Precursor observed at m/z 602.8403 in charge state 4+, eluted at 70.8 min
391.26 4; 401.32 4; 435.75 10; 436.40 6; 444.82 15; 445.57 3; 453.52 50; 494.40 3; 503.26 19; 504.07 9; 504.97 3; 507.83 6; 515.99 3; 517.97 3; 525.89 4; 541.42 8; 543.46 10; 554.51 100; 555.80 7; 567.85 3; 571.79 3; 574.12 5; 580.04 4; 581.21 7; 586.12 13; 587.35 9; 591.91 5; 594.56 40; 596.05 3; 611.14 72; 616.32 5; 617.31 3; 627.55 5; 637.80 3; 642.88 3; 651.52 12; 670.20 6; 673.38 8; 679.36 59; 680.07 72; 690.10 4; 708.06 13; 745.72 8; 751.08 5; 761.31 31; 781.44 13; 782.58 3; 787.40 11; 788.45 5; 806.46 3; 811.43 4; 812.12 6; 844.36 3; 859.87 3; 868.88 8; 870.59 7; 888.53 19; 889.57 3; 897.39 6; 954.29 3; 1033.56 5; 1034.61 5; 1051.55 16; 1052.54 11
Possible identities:
1. (+229.16)-IC(+57.02)LGNTYHLGLRPGPELIR - very high, 99%
Modifications: a TMT 6/10/11-plex tag on the N-terminus and carbamidomethylation on C2
Formula: C105[13C]4H179N30[15N]O28S
Calculated mass: 2407.3361 Da
Mass error: -1.7 ppm
Cleavages seen: 12 of 18
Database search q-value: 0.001
Protein match: Queuine tRNA-ribosyltransferase catalytic subunit 1 (Qtrt1, Q9JMA2)
Residues: 69-87
Order not shown by the fragments: I1-C2, L11-R12, P13-E16, I18-R19
Annotation: y3 = 401.32 | y7 = 781.44 | y9++ = 525.89 | y10++ = 554.51 | y11++ = 611.14 | y12++ = 679.36 | y12+++ = 453.52 | y13++ = 761.31 | y14++ = 811.43 | y15++ = 868.88 | b2 = 503.26 | b3 = 616.32 | b4 = 673.38 | b5 = 787.40 | b6 = 888.53 | b6++ = 444.82 | b7 = 1051.55 | b9++ = 651.52 | b10++ = 680.07 | b12+++ = 543.46 | b17+++ = 708.06 | b14+++ or b8++ = 594.56 | y7 13C = 782.58 | b5 13C = 788.45 | b6 13C = 889.57 | b7 13C = 1052.54

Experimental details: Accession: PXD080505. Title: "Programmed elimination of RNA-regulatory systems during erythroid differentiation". Organisms in this study: Homo sapiens and Mus musculus. The sample: material: sorted blood reticulocytes; method: TMT multiplexed, SPS-MS3 with FAIMS; fraction: BPRP fraction 05. Digestion of the proteins employed trypsin. Fragmentation by CID. Fragment tolerance: 0.5 m/z.